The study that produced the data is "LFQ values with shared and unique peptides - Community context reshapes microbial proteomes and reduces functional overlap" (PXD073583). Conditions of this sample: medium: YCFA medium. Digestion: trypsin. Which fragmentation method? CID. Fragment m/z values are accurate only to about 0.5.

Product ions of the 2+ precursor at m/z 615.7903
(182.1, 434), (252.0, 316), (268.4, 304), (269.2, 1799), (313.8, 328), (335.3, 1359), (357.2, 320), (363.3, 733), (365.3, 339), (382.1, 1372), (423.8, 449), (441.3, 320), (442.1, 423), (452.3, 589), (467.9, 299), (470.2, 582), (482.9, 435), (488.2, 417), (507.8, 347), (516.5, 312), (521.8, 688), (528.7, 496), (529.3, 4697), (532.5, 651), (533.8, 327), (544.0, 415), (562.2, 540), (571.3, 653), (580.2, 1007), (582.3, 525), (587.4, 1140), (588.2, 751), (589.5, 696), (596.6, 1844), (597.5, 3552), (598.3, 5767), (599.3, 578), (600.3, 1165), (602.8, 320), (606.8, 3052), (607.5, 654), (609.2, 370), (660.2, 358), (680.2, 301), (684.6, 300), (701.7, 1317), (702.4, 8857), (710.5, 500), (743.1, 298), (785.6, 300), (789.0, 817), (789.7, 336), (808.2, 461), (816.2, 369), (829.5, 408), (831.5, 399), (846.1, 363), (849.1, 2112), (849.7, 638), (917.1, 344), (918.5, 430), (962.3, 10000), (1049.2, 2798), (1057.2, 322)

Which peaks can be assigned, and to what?
182.1: y1
269.2: y2
382.1: y3
442.1: b4
529.3: y4
571.3: b5
606.8: parent-H2O++
660.2: y5
702.4: b6
789.0: y6
831.5: b7-H2O
849.1: b7
962.3: b8
1049.2: b9

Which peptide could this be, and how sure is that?
EALQEMFISY [0.99]

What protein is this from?
Putative endopeptidase (SAMN02745229_03745, A0A1M6EM26, Butyrivibrio fibrisolvens), residues 613 to 622.